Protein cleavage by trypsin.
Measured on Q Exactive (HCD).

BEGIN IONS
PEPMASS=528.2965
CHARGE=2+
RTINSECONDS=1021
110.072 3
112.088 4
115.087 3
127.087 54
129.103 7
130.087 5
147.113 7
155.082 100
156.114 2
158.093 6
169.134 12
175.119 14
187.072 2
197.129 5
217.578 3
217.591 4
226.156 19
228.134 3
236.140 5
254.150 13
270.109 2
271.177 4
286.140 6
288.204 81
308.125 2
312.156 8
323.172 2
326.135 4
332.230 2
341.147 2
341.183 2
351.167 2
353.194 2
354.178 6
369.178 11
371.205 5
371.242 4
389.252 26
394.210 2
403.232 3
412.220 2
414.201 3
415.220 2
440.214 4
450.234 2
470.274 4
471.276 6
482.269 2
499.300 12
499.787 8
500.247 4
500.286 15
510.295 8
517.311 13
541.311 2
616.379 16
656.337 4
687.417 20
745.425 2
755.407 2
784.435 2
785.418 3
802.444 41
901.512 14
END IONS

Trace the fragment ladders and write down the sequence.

Since the precursor at m/z 528.2965 has charge 2+, its neutral mass is 1054.578 Da.

From the C-terminus, the y series, with water plus one proton (19.018) as its origin:
y1 147.113: +128.095 = K
y? 389.252: +242.139 = a mass that would fit E + L/I, or K + N
y? 517.311: +128.059 = Q
y? 616.379: +99.068 = V
y? 687.417: +71.038 = A
y? 802.444: +115.027 = D
y? 901.512: +99.068 = V
MH+ minus the last y ion: 154.07 = a mass that would fit G + P

b fragments, read from the N-terminus, starting with one proton (1.007):
b2 155.082: +154.075 = a mass that would fit G + P
b3 254.150: +99.068 = V
b4 369.178: +115.028 = D
b5 440.214: +71.036 = A

Result: (154.075 Da)VDAVQ(242.139 Da)K, incomplete where a mass is shown.

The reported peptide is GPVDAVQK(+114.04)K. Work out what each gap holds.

Gap 154.075 -> GP (154.074)
Gap 242.139 -> K(+114.04) (242.138)
Total: 1054.577 Da calculated, 1054.578 Da from the precursor.

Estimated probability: 99%
Assignments:
* 147.113 = y1
* 389.252 = y2
* 517.311 = y3
* 616.379 = y4
* 687.417 = y5
* 802.444 = y6
* 901.512 = y7
* 499.787 = y8++
* 155.082 = b2
* 254.150 = b3
* 369.178 = b4
* 440.214 = b5
* 129.103 = y1-H2O
* 130.087 = y1-NH3
* 371.242 = y2-H2O
* 499.300 = y3-H2O
* 500.286 = y3-NH3
* 784.435 = y6-H2O
* 785.418 = y6-NH3
* 236.140 = b3-H2O
* 351.167 = b4-H2O
* 127.087 = a2
* 226.156 = a3
* 341.183 = a4
* 412.220 = a5
* 169.134 = int PV-CO
* 187.072 = int DA
* 197.129 = int PV
* 228.134 = int VQ
* 286.140 = int VDA
* 312.156 = int PVD
* 371.205 = int QK(+114.04)
* 414.201 = int DAVQ
* 470.274 = int VQK(+114.04)
* 541.311 = int AVQK(+114.04)